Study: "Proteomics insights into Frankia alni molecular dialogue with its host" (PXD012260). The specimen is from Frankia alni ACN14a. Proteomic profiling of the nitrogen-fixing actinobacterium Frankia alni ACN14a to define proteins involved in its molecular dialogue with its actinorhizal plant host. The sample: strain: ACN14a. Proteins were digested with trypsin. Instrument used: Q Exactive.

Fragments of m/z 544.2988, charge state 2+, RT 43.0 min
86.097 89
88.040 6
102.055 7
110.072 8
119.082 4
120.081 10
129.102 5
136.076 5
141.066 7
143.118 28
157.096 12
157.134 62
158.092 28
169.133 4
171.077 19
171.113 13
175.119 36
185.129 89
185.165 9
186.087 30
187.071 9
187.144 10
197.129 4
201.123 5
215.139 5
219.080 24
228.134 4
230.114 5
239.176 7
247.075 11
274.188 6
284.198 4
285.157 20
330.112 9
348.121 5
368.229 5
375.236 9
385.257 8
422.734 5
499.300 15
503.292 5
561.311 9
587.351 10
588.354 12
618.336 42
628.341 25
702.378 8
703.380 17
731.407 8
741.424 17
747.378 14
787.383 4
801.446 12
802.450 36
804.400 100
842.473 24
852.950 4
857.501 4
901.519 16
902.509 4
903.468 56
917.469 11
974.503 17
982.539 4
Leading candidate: LAVGEGWTVR
Chance of being right: 99%
Next best: none
PTMs: none
Cleavages seen: 9 of 9
Neutral mass: 1086.583 Da
Stretches of unproven order: none
Interpreted peaks:
86.097 89 L/I immonium
88.040 6 unassigned
102.055 7 E immonium
110.072 8 unassigned
119.082 4 unassigned
120.081 10 unassigned
129.102 5 int. VG-CO
136.076 5 unassigned
141.066 7 unassigned
143.118 28 int. AV-CO
157.096 12 int. VG
157.134 62 a2
158.092 28 y1-NH3
169.133 4 unassigned
171.077 19 unassigned
171.113 13 int. AV
175.119 36 y1
185.129 89 b2
185.165 9 unassigned
186.087 30 unassigned
187.071 9 int. GE
187.144 10 unassigned
197.129 4 unassigned
201.123 5 int. TV
215.139 5 unassigned
219.080 24 unassigned
228.134 4 int. AVG
230.114 5 unassigned
239.176 7 unassigned
247.075 11 unassigned
274.188 6 y2
284.198 4 b3
285.157 20 unassigned
330.112 9 unassigned
348.121 5 unassigned
368.229 5 unassigned
375.236 9 y3
385.257 8 unassigned
422.734 5 unassigned
499.300 15 unassigned
503.292 5 unassigned
561.311 9 y4
587.351 10 unassigned
588.354 12 unassigned
618.336 42 y5
628.341 25 unassigned
702.378 8 unassigned
703.380 17 unassigned
731.407 8 unassigned
741.424 17 unassigned
747.378 14 y6
787.383 4 unassigned
801.446 12 unassigned
802.450 36 unassigned
804.400 100 y7
842.473 24 unassigned
852.950 4 unassigned
857.501 4 unassigned
901.519 16 unassigned
902.509 4 unassigned
903.468 56 y8
917.469 11 unassigned
974.503 17 y9
982.539 4 unassigned
Another precursor seems to contribute: DMTLENPIR (2+), giving b2 247.075, b3 348.121, y3 385.257, y4 499.300, y5 628.341, y6 741.424, y7 842.473